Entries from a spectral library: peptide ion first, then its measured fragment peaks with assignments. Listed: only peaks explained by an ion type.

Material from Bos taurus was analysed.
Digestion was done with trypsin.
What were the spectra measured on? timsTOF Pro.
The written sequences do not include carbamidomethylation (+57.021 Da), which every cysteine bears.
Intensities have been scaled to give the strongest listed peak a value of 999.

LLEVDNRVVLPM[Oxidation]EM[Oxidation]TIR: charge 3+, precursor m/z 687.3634
356.215 121 b3
420.729 113 b7(2+)
423.215 182 y7-CH4SO(2+)
455.214 930 y7(2+)
470.269 407 b8(2+)
511.756 190 y8(2+)
519.799 223 b9(2+)
576.340 430 b10(2+)
681.692 119 p-NH3(3+)
803.406 116 y13(2+)
803.908 198 y13(2+) isotope
852.934 142 y14(2+)
909.414 584 y7
917.462 999 y15(2+)
974.006 110 y16(2+)
974.510 193 y16(2+) isotope
1022.509 100 y8
1151.679 116 b10
Certainty: firm, 99%